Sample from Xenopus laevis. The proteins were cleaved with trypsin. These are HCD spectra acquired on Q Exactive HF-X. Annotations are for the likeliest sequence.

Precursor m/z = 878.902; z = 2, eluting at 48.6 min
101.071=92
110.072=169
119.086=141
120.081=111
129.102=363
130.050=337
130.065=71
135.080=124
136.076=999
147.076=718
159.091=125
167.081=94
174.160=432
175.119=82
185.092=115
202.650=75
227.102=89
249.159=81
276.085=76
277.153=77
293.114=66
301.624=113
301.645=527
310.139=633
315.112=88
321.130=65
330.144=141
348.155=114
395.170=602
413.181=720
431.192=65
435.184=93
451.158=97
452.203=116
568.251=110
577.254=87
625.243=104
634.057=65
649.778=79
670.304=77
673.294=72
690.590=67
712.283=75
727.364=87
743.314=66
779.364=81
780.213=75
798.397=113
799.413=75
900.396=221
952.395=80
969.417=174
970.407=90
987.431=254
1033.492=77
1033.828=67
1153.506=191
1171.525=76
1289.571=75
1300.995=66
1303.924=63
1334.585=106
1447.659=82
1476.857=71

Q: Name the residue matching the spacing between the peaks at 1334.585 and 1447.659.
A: For a gap of 113.074, the match is leucine or isoleucine (L/I), with residue mass 113.084.

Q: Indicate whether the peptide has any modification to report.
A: None.

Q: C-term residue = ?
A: The residue is glutamine (Q).

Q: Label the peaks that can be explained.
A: 147.076 = y1, 310.139 = y2, 452.203 = b3, 900.396 = b7, 987.431 = b8, 1171.525 = b10, 1334.585 = b11, 1447.659 = b12, 130.050 = y1-NH3, 293.114 = y2-NH3, 712.283 = b5-H2O, 969.417 = b8-H2O, 970.407 = b8-NH3, 1153.506 = b10-H2O, 577.254 = b10-H2O++, 101.071 = a1, 167.081 = int. SP-H2O, 185.092 = int. SP, 249.159 = int. YL-CO, 277.153 = int. YL, 330.144 = int. PSY-H2O, 348.155 = int. PSY, 435.184 = int. SPSY, 110.072 = immonium H, 136.076 = immonium Y, 159.091 = immonium W

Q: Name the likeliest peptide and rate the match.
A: QWHYDGLSPSYLYQ
ID confidence: 99%
Alternative assignments: none

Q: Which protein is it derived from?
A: Unique cartilage matrix-associated protein (ucma.S, A0A1L8GTR6), residues 121 to 134; number of other genes with the same peptide: 2.

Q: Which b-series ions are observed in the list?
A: b3, b7, b8, b10, b11 and b12.

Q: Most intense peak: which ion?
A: The ion immonium Y accounts for m/z 136.076: the immonium ion of tyrosine.

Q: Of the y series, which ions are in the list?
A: y1 and y2.